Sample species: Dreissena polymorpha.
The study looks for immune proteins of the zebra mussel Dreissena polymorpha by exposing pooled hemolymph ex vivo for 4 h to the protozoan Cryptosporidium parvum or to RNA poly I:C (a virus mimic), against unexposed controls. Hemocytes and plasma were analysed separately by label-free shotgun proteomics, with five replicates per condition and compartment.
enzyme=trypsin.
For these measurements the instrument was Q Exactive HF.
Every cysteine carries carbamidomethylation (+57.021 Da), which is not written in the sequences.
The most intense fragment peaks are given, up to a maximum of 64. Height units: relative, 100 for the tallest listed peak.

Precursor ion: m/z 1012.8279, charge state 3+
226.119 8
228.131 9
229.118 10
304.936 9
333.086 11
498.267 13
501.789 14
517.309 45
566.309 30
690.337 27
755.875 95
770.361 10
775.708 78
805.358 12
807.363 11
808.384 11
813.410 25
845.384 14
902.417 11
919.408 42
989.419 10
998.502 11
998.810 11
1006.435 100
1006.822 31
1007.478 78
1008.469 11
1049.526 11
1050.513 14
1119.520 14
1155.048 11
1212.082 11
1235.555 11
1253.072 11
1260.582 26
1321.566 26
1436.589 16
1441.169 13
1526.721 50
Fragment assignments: b5 (498.267) | y8++ (501.789) | y4 (517.309) | y9++ (566.309) | y12++ (755.875) | parent-H2O+++ (1006.822) | b22++ (1260.582) | b14 (1526.721)
Call: ALQNAVDQASQREDSYEETIRDLTQR 0.60
Observed mass: 3035.462 Da